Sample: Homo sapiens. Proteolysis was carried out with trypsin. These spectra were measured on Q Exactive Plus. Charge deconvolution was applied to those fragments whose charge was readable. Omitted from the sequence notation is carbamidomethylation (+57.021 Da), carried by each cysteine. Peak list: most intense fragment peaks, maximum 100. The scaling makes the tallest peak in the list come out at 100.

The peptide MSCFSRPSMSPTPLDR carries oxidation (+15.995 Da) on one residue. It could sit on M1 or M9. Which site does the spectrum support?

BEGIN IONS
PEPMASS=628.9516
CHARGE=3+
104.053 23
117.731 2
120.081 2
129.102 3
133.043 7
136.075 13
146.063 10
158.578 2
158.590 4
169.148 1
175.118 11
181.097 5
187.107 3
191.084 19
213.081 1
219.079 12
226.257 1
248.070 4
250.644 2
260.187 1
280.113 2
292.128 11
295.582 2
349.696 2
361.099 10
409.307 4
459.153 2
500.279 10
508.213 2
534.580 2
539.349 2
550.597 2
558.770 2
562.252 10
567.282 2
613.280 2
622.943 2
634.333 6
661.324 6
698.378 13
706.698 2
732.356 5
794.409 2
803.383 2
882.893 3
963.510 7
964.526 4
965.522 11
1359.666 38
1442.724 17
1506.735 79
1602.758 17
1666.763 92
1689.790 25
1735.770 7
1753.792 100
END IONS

The modification must be on M9, not on M1, to fit y13+ at 1506.735, y14+ at 1666.763 and y15+ at 1753.792. Site: M9. Peptide: MSCFSRPSM(ox)SPTPLDR.

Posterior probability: 0.99
Interpreted peaks:
  175.12 y1+
  500.28 y4+
  250.64 y4++
  698.38 y6+
  349.70 y6++
  558.77 y10++
  1359.67 y12+
  1506.74 y13+
  1666.76 y14+
  1753.79 y15+
  219.08 b2+
  1602.76 y14-CH4SO+
  1689.79 y15-CH4SO+
  1735.77 y15-H2O+
  361.10 b3-H2O+
  191.08 a2+
  622.94 precursor-H2O+++
  248.07 internal-SC
  104.05 M immonium
  120.08 F immonium
  133.04 C(cam) immonium